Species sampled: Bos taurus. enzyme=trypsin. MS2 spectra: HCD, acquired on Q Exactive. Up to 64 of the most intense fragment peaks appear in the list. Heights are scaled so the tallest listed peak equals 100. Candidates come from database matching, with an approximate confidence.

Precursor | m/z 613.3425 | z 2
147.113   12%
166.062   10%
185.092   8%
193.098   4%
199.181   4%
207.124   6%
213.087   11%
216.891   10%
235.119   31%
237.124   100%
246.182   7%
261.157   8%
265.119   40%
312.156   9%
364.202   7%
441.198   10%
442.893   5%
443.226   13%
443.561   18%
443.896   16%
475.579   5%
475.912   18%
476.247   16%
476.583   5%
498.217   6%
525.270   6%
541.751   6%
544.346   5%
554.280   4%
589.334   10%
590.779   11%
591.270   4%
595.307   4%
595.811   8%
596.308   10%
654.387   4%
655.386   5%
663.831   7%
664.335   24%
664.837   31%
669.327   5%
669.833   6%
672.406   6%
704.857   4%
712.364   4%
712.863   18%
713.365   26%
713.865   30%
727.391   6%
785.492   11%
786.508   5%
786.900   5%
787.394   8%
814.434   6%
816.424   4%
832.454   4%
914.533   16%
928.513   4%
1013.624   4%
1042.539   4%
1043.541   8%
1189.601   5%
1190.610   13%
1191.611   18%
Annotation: 147.11 (y1) | 261.16 (y2) | 544.35 (y5) | 672.41 (y6) | 785.49 (y7) | 914.53 (y8) | 213.09 (b2) | 312.16 (b3) | 441.20 (b4) | 554.28 (b5) | 655.39 (y6-17) | 664.34 (b6-18) | 185.09 (a2)
Possible peptides: {"DPVEIQALVNK": 0.99}
Modifications: none
Chemical formula: C54H92N14O18
Calculated mass: 1224.6714 Da
Backbone bonds with an ion: 7 of 10
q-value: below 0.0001
Source protein: LYR motif-containing protein 4 (LYRM4, Q0VCG0)
Order taken from the database: D1-P2, A7-V9